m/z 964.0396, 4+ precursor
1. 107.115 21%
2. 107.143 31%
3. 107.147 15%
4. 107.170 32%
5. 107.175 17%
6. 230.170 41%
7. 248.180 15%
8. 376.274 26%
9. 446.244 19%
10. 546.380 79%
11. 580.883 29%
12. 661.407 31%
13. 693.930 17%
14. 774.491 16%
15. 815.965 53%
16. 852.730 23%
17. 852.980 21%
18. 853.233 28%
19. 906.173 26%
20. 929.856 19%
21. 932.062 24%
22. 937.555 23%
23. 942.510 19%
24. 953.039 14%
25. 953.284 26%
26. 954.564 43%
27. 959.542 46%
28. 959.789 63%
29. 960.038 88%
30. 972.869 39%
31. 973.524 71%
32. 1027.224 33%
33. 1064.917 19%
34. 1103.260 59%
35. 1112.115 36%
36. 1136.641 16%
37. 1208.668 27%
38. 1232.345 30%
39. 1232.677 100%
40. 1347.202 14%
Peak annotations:
376.274 → y1 +K[+229.1629]
546.380 → y3 +GL
661.407 → y4 +D
774.491 → y5 +L
937.555 → y6 +Y
954.564 → y13²⁺
1112.115 → y16²⁺ +AED
1347.202 → y20²⁺
1136.641 → y22³⁺ +K[+229.1629]K[+229.1629]
852.730 → y22⁴⁺
446.244 → b2 +[+229.1629]-TD
580.883 → b4²⁺ +K[+229.1629]K[+229.1629]
693.930 → b6²⁺ +PE
815.965 → b8²⁺ +ED
973.524 → b11²⁺ +AED
906.173 → b16³⁺
929.856 → b17³⁺ +A
972.869 → b18³⁺ +E
1027.224 → b19³⁺ +Y
1064.917 → b20³⁺ +L
1103.260 → b21³⁺ +D
959.542 → p-H2O⁴⁺
959.789 → p-NH3⁴⁺
230.170 → intact tag
852.980 → y22⁴⁺ iso1
853.233 → y22⁴⁺ iso2
960.038 → p-NH3⁴⁺ iso1
Best candidate: [+229.1629]-TDK[+229.1629]K[+229.1629]PEEDAEDLK[+229.1629]ATQAEYLDGLK[+229.1629]
Confidence: very high, 99%
Close rivals: n/a
Modifications: a TMT 6/10/11-plex tag on the N-terminus, a TMT 6/10/11-plex tag on K3, a TMT 6/10/11-plex tag on K4, a TMT 6/10/11-plex tag on K13 and a TMT 6/10/11-plex tag on K24
Elemental formula: C156[13C]20H287N34[15N]5O55
Calculated monoisotopic mass: 3852.1382 Da
Mass error: -2.3 ppm
Share of listed intensity explained: 73%
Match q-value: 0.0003
From protein: H/ACA ribonucleoprotein complex subunit 2 (CTHT_0063460, G0SEE5)
Location: 228-251
Neutral mass: 3852.129 Da
Order not shown by the fragments: T1-D2, P5-E6, E7-D8, A9-D11, L12-Q16, G22-L23

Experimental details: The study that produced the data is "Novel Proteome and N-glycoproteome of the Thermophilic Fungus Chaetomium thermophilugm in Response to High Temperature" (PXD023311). Species sampled: Thermochaetoides thermophila. Experimental condition: strain: CGMCC 3.17990; material: mycelium; medium: CCM medium; time: 3 days growth; temperature: 30, 50 and 55 °C mixed in one TMT set; fraction: 12. Digestion of the proteins employed trypsin. Setup: Q Exactive Plus, HCD.